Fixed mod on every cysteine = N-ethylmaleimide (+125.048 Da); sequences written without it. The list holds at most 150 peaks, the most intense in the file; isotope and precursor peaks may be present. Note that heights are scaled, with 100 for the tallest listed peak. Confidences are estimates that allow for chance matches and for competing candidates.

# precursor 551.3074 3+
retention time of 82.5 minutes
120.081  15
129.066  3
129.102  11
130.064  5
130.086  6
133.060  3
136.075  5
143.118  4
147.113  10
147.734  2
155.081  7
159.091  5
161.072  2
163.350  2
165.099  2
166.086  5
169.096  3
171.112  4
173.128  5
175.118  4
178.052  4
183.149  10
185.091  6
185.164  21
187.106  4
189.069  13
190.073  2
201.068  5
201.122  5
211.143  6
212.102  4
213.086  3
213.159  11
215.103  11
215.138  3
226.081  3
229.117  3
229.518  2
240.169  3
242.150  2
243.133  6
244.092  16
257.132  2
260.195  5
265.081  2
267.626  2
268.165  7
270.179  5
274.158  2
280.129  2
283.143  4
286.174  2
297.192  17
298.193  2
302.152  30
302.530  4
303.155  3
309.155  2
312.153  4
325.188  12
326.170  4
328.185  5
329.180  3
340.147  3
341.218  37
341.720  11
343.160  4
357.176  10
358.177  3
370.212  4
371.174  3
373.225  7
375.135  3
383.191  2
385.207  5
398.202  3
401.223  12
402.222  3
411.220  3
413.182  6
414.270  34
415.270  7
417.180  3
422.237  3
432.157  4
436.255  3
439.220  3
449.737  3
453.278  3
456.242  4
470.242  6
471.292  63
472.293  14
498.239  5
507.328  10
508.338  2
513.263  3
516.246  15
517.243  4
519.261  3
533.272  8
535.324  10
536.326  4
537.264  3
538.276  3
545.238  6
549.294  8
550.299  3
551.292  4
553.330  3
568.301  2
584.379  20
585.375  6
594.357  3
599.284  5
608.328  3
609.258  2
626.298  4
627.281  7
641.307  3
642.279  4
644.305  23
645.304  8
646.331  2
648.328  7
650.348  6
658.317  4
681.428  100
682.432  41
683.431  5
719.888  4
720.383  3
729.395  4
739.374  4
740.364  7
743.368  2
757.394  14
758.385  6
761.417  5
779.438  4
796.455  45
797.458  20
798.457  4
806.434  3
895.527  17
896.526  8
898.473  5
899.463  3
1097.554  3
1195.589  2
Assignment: MGLVDQLVDPLGPGIK
Confidence in the match: almost certain, 99%
PTMs: none
Intensity explained: 70%
Bond coverage: 13 of 15
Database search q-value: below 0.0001
Protein's organism: Rattus norvegicus
Precursor neutral mass: 1650.900 Da
Fragment matches: 129.102 [y1-H2O+], 130.086 [y1-NH3+], 143.118 [int GL-CO], 147.113 [y1+], 155.081 [int GP], 161.072 [a2+], 171.112 [int GL], 183.149 [int PL-CO], 185.091 [int DP-CO], 185.164 [int LV-CO], 187.106 [int VD-CO], 189.069 [b2+], 190.073 [b2+ 13C], 211.143 [int PL], 212.102 [int GPG], 213.086 [int DP], 213.159 [int LV], 215.103 [int VD], 242.150 [int QL], 244.092 [int DQ], 260.195 [y2+], 268.165 [int PLG], 270.179 [int GLV], 274.158 [a3+], 302.152 [b3+], 303.155 [b3+ 13C], 312.153 [int VDP], 325.188 [int LGPG], 326.170 [int DPL], 328.185 [int LVD], 341.218 [y7++], 341.720 [y7++ 13C], 343.160 [int VDQ], 357.176 [int DQL], 358.177 [int DQL 13C], 373.225 [a4+], 383.191 [int DPLG], 385.207 [int GLVD], 401.223 [b4+], 414.270 [y4+], 415.270 [y4+ 13C], 422.237 [int PLGPG], 456.242 [int LVDQ], 471.292 [y5+], 472.293 [y5+ 13C], 498.239 [b5-H2O+], 516.246 [b5+], 535.324 [int PLGPGI], 536.326 [int PLGPGI 13C], 584.379 [y6+], 626.298 [b6-H2O+], 627.281 [b6-NH3+], 644.305 [b6+], 645.304 [b6+ 13C], 681.428 [y7+], 682.432 [y7+ 13C], 683.431 [y7+ 13C2], 729.395 [a7+], 739.374 [b7-H2O+], 740.364 [b7-NH3+], 757.394 [b7+], 796.455 [y8+], 797.458 [y8+ 13C], 798.457 [y8+ 13C2], 895.527 [y9+], 896.526 [y9+ 13C]

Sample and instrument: Sample organism: Rattus norvegicus. Study of how hyperglycemia affects heart sensitivity to ischemia-reperfusion. Isolated rat hearts were perfused ex vivo with normoglycemic or hyperglycemic Krebs-Henseleit buffer and submitted to ischemia-reperfusion, and cardiac mitochondria were analysed by label-free shotgun proteomics. The sample: material: cardiac mitochondria; treatment: ex vivo ischemia-reperfusion; medium: hyperglycemic Krebs-Henseleit buffer. Digestion of the proteins employed trypsin. Spectra from Q Exactive HF.